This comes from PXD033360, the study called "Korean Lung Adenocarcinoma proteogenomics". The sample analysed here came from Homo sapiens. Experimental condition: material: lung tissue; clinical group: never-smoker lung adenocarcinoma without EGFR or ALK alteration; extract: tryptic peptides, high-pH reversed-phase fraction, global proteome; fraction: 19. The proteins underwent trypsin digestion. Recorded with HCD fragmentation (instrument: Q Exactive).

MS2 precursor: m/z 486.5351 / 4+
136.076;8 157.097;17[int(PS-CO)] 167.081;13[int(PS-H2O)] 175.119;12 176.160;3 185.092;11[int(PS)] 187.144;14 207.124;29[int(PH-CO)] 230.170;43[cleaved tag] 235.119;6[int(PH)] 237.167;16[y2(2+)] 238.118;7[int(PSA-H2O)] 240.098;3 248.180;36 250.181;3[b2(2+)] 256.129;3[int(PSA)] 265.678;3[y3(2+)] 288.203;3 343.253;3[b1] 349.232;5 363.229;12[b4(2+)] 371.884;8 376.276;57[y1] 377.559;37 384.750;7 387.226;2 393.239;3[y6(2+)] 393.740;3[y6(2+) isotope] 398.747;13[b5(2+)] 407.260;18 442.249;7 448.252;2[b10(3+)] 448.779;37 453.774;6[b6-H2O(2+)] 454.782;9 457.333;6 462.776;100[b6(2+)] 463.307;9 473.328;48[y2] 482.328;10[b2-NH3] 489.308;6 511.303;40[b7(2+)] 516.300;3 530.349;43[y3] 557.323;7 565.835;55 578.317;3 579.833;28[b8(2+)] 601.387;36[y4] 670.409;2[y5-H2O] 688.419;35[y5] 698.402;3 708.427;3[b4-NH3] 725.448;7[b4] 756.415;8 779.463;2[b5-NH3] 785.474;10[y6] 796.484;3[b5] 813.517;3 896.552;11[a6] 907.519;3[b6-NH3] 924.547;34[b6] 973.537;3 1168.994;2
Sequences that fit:
* [TMT6plex]-LRPEAQPHPSAGPK[TMT6plex] (99%)
PTMs: a TMT 6/10/11-plex tag on the N-terminus and a TMT 6/10/11-plex tag on K14
Molecular formula: C81[13C]8H145N23[15N]2O23
Monoisotopic mass: 1942.1154 Da
Precursor mass error: -2.1 ppm
Bond coverage: 12 of 13
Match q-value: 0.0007
Protein match: Tight junction protein 1 (TJP1, Q07157)
Species: Homo sapiens
Precursor neutral mass: 1942.111 Da